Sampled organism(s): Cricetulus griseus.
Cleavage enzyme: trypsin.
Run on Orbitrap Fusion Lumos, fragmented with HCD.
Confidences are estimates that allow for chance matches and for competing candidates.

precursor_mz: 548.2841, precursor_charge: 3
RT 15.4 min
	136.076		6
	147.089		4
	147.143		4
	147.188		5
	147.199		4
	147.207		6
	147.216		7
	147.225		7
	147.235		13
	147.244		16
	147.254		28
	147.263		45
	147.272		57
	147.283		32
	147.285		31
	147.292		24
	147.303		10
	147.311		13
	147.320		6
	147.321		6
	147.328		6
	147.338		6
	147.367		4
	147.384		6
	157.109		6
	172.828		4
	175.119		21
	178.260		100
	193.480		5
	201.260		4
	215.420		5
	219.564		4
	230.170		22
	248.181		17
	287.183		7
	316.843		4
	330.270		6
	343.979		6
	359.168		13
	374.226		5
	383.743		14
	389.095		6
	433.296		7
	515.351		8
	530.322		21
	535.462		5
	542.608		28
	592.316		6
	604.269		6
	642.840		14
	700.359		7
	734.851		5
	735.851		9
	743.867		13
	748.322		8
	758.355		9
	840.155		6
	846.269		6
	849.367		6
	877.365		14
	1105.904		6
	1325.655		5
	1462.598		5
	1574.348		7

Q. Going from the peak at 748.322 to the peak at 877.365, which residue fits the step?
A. Taking the difference yields 129.043, in agreement with glutamate (E), residue mass 129.043.

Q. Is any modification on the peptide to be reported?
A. Yes, it bears a TMT 6/10/11-plex tag on K12.

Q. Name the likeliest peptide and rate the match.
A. RSDTGSSGEAYK[+229.1629]R [secure]

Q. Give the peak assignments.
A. 136.076 imm(Y), 157.109 y1-H2O, 175.119 y1, 230.170 intact tag, 359.168 b3, 383.743 y4(2+), 515.351 y2-NH3, 542.608 p-NH3(3+), 592.316 y9(2+), 604.269 b6, 642.840 y10(2+), 700.359 y11(2+), 743.867 y12(2+), 748.322 b8, 849.367 a9, 877.365 b9

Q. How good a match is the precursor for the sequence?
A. Error +1.9 ppm vs. calculated m/z 548.2831.

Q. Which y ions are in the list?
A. y1, y4, y9, y10, y11 and y12.

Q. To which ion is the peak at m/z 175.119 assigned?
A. The annotation at m/z 175.119 is y1, which stands for the last residue (R), charge 1+.